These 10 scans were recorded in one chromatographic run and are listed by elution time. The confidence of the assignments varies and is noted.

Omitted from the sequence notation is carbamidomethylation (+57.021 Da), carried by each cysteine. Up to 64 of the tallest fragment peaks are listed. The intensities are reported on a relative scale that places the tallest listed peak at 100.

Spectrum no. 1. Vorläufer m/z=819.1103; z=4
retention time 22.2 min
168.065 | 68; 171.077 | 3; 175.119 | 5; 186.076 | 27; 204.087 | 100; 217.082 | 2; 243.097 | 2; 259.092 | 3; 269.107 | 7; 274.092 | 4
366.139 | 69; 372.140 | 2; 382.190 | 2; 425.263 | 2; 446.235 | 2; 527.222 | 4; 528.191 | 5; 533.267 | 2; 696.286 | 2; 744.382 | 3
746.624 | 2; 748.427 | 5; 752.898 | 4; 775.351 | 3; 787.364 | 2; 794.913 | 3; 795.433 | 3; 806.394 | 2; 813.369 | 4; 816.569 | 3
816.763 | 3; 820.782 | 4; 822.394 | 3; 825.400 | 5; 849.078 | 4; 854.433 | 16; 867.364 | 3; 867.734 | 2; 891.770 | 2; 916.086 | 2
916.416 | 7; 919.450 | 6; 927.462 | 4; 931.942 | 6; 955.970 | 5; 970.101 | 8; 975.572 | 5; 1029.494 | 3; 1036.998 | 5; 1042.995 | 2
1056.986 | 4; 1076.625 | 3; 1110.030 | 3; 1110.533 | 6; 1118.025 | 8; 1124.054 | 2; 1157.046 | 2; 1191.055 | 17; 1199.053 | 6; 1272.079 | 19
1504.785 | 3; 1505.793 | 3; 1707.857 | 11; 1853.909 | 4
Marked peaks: 175.12: y1+ | 425.26: y3+ | 269.11: b2+ | 382.19: b3+ | 168.07: oxonium HexNAc-2H2O | 186.08: oxonium HexNAc-H2O | 204.09: oxonium HexNAc | 366.14: oxonium HexHexNAc | 528.19: oxonium Hex2HexNAc | 752.90: Y0++ | 854.43: Y1++ | 927.46: Y1+Fuc++ | 955.97: Y2++ | 1037.00: Y3++ | 1118.03: Y4++ | 1199.05: Y5++ | 1504.79: Y0+ | 1707.86: Y1+ | 1853.91: Y1+Fuc+ | 1505.79: Y0+ 13C
Top candidate: MHLNGSNVQVLHR plus an N-glycan near 1769 Da; its composition is open
Match probability: 0.90
Lower-ranked matches: nothing close

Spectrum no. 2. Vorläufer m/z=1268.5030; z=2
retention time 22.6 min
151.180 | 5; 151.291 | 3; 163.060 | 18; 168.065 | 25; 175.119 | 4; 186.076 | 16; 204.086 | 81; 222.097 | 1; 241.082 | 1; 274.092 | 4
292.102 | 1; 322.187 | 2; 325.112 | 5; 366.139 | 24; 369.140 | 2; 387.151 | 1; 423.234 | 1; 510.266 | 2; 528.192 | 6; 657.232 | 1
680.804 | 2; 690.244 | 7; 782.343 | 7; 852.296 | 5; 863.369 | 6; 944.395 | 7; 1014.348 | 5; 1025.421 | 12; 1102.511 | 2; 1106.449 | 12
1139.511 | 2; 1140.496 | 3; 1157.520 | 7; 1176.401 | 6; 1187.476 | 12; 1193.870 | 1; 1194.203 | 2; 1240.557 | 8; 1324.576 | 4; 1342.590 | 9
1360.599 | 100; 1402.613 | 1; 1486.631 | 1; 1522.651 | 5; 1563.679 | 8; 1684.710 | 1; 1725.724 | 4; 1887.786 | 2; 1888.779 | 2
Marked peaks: 175.12: y1+ | 322.19: y2+ | 423.23: y3+ | 510.27: y4+ | 387.15: b3+ | 241.08: b2-H2O+ | 369.14: b3-H2O+ | 168.07: oxonium HexNAc-2H2O | 186.08: oxonium HexNAc-H2O | 204.09: oxonium HexNAc | 366.14: oxonium HexHexNAc | 528.19: oxonium Hex2HexNAc | 680.80: Y1++ | 782.34: Y2++ | 863.37: Y3++ | 944.40: Y4++ | 1025.42: Y5++ | 1157.52: Y0+ | 1360.60: Y1+ | 1563.68: Y2+ | 1725.72: Y3+ | 1887.79: Y4+ | 1888.78: Y4+ 13C
Top candidate: EEQFNSTFR carrying about 1378 Da of N-glycan of unsettled composition
Match probability: 0.90
Lower-ranked matches: nothing close

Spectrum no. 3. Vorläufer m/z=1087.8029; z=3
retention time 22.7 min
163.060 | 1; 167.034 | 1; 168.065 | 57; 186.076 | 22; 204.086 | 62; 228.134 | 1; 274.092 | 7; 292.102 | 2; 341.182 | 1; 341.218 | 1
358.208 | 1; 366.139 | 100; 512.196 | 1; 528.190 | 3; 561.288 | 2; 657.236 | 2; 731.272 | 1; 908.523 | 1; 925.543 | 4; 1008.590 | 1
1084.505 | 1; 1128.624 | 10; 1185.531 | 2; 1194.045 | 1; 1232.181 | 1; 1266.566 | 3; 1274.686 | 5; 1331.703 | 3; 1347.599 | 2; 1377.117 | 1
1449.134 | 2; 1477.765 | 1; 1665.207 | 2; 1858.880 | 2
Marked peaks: 358.21: y3+ | 341.22: b3+ | 341.18: y3-NH3+ | 168.07: oxonium HexNAc-2H2O | 186.08: oxonium HexNAc-H2O | 204.09: oxonium HexNAc | 274.09: oxonium NeuAc-H2O | 292.10: oxonium NeuAc | 366.14: oxonium HexHexNAc | 512.20: oxonium HexHexNAcFuc | 528.19: oxonium Hex2HexNAc | 657.24: oxonium HexHexNAcNeuAc | 925.54: Y0+ | 1128.62: Y1+ | 1274.69: Y1+Fuc+ | 1331.70: Y2+ | 1477.77: Y2+Fuc+ | 228.13: int. LN
Top candidate: LLNINPNK plus an N-glycan near 2335 Da; its composition is open, taking the precursor as the M+1 isotope peak
Match probability: 0.90
Lower-ranked matches: nothing close

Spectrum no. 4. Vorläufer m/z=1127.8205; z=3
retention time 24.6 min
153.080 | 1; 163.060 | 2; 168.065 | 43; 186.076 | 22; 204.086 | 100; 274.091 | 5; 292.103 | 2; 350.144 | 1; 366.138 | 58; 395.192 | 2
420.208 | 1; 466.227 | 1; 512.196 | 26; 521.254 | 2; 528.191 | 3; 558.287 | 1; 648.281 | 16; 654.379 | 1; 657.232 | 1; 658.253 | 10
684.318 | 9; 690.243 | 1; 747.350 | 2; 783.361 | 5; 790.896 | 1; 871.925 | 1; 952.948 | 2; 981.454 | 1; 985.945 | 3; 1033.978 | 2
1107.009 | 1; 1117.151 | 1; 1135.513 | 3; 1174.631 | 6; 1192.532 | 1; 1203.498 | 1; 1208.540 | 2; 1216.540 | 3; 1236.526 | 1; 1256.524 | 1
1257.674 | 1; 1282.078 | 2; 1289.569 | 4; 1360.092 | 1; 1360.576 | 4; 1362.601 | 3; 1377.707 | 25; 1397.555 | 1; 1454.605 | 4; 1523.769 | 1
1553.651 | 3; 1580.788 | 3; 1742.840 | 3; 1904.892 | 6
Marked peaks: 420.21: y4+ | 521.25: y5+ | 654.38: b6+ | 168.07: oxonium HexNAc-2H2O | 186.08: oxonium HexNAc-H2O | 204.09: oxonium HexNAc | 274.09: oxonium NeuAc-H2O | 292.10: oxonium NeuAc | 366.14: oxonium HexHexNAc | 512.20: oxonium HexHexNAcFuc | 528.19: oxonium Hex2HexNAc | 657.23: oxonium HexHexNAcNeuAc | 790.90: Y2++ | 871.93: Y3++ | 952.95: Y4++ | 1033.98: Y5++ | 1174.63: Y0+ | 1377.71: Y1+ | 1523.77: Y1+Fuc+ | 1580.79: Y2+ | 1742.84: Y3+ | 1904.89: Y4+
Top candidate: IVDVNLTSEGK carrying about 2206 Da of N-glycan of unsettled composition, taking the precursor as the M+1 isotope peak
Match probability: 0.90
Lower-ranked matches: nothing close

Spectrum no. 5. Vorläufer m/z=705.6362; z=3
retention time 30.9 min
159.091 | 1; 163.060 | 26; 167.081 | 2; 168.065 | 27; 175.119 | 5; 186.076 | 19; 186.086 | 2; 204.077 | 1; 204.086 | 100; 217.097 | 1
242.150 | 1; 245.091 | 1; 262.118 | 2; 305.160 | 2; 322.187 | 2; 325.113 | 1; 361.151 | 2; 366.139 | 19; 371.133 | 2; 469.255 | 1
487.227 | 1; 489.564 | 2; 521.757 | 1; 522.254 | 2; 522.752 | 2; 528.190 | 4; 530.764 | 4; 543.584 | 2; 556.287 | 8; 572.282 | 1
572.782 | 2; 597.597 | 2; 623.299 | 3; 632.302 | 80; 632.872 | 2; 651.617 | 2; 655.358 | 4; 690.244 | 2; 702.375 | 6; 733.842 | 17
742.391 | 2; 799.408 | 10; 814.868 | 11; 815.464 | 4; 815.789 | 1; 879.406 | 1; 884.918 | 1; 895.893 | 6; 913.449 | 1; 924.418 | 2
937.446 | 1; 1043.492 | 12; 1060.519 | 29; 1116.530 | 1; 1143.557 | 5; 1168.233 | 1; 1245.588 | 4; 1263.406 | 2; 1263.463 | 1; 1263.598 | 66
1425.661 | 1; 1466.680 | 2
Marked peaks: 175.12: y1+ | 322.19: y2+ | 469.26: y3+ | 556.29: y4+ | 655.36: y5+ | 742.39: y6+ | 799.41: y7+ | 913.45: y8+ | 262.12: b2+ | 305.16: y2-NH3+ | 245.09: b2-NH3+ | 487.23: b5-H2O+ | 168.07: oxonium HexNAc-2H2O | 186.08: oxonium HexNAc-H2O | 204.09: oxonium HexNAc | 366.14: oxonium HexHexNAc | 489.56: Y2+++ | 528.19: oxonium Hex2HexNAc | 530.76: Y0++ | 543.58: Y3+++ | 597.60: Y4+++ | 632.30: Y1++ | 651.62: Y5+++ | 733.84: Y2++ | 814.87: Y3++ | 895.89: Y4++ | 1060.52: Y0+ | 1263.60: Y1+ | 1466.68: Y2+
Top candidate: FN(+1054.37)GSVSFFR
Match probability: 0.90
Lower-ranked matches: nothing close
Elemental formula: C90H135N15O43
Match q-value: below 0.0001

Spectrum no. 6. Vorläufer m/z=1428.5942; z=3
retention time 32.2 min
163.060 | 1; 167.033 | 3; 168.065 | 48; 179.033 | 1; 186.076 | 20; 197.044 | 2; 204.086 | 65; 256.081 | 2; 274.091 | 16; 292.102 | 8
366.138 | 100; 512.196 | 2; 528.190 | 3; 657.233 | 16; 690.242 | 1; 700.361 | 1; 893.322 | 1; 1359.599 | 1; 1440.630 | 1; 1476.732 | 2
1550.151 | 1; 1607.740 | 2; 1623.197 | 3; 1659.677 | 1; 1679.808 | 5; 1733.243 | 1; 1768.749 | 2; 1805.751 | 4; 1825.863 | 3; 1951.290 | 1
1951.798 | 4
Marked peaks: no ion series assigned
Top candidate: unassigned

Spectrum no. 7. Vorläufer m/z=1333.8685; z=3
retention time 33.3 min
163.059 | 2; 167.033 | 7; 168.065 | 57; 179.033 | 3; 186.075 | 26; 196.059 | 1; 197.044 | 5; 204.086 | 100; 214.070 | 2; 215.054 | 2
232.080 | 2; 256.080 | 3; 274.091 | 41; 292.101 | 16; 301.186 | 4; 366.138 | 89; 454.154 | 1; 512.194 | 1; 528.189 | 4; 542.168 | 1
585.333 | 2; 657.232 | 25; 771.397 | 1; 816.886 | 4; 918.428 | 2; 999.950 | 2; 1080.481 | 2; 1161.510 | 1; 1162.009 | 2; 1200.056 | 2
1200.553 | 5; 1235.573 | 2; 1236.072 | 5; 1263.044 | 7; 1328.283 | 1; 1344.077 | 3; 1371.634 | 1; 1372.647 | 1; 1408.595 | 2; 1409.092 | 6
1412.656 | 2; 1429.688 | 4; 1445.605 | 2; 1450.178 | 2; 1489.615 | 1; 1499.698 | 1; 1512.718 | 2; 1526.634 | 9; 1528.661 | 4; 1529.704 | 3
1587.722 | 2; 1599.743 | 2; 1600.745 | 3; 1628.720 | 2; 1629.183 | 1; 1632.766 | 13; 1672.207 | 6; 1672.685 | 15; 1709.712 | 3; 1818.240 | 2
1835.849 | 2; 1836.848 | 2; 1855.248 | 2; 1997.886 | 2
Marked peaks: no ion series assigned
Top candidate: none found

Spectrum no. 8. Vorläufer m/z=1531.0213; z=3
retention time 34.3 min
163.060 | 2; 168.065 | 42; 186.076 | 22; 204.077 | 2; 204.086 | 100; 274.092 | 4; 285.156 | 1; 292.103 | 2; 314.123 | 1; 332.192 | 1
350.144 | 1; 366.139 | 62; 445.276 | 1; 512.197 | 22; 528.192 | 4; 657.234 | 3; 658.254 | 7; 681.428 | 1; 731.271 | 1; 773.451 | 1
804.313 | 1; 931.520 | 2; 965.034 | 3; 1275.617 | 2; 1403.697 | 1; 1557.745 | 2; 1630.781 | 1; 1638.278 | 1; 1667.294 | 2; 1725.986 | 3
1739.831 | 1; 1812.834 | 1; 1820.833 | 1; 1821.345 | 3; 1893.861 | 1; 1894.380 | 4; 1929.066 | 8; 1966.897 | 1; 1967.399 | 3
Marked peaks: 332.19: y3+ | 445.28: y4+ | 773.45: y8+ | 931.52: y10+ | 285.16: b3+ | 681.43: b7+ | 168.07: oxonium HexNAc-2H2O | 186.08: oxonium HexNAc-H2O | 204.09: oxonium HexNAc | 366.14: oxonium HexHexNAc | 512.20: oxonium HexHexNAcFuc | 528.19: oxonium Hex2HexNAc | 965.03: Y1++ | 1725.99: Y0+ | 1929.07: Y1+
Top candidate: GLNIALVNGTTGAVLGQK, glycosylated (about 2864 Da of glycan, composition uncertain), taking the precursor as the M+1 isotope peak
Match probability: 0.90
Lower-ranked matches: nothing close

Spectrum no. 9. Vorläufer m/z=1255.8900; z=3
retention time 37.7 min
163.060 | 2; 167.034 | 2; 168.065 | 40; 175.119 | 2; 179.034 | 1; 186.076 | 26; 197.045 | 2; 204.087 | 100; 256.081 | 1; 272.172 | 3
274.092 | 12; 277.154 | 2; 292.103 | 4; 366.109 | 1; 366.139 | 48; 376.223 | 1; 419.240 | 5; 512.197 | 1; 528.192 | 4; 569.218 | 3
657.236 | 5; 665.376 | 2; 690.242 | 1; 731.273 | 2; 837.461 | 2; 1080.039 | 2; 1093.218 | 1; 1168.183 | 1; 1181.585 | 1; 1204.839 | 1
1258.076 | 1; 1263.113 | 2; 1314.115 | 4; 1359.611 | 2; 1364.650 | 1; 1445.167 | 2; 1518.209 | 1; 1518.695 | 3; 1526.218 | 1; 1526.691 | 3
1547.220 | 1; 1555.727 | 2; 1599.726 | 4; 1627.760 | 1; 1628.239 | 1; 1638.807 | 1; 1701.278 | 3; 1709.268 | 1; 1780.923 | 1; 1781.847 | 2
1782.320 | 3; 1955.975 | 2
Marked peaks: 175.12: y1+ | 272.17: y2+ | 419.24: y3+ | 665.38: y5+ | 837.46: y7+ | 277.15: b2+ | 376.22: b3+ | 168.07: oxonium HexNAc-2H2O | 186.08: oxonium HexNAc-H2O | 204.09: oxonium HexNAc | 366.14: oxonium HexHexNAc | 512.20: oxonium HexHexNAcFuc | 528.19: oxonium Hex2HexNAc | 1080.04: Y1++ | 1181.59: Y2++ | 1955.98: Y0+
Top candidate: IYVLDGTQNDTAFVFPR carrying about 1810 Da of N-glycan of unsettled composition
Match probability: 0.90
Lower-ranked matches: nothing close

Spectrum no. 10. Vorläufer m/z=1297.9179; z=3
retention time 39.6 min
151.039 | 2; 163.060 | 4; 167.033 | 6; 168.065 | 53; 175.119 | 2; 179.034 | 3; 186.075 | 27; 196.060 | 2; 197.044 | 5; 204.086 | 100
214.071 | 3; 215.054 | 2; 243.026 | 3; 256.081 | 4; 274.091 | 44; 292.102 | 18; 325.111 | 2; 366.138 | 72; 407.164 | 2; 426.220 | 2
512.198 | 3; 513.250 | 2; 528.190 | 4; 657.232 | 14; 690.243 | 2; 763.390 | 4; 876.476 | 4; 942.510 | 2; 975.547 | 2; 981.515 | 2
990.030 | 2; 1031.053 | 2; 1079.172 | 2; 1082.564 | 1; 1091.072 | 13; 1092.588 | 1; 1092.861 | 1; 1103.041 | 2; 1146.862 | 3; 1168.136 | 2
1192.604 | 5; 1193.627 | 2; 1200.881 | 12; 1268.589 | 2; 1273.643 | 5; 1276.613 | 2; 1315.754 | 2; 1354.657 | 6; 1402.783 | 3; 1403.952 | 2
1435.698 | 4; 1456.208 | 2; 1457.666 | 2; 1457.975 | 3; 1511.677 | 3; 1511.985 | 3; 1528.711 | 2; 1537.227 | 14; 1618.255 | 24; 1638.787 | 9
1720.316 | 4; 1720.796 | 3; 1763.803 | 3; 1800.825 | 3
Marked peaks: 175.12: y1+ | 426.22: y3+ | 513.25: y4+ | 763.39: y6+ | 876.48: y7+ | 975.55: y8+ | 1315.75: y11+ | 1402.78: y12+ | 168.07: oxonium HexNAc-2H2O | 186.08: oxonium HexNAc-H2O | 204.09: oxonium HexNAc | 274.09: oxonium NeuAc-H2O | 292.10: oxonium NeuAc | 366.14: oxonium HexHexNAc | 528.19: oxonium Hex2HexNAc | 657.23: oxonium HexHexNAcNeuAc | 1091.07: Y1++ | 1192.60: Y2++ | 1273.64: Y3++ | 1354.66: Y4++ | 1435.70: Y5++
Top candidate: NSFNISNLLVLHLSHNR carrying about 1914 Da of N-glycan of unsettled composition
Match probability: 0.90
Lower-ranked matches: nothing close

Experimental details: Enzymatic digestion was performed using trypsin. Peptide fragmentation: HCD.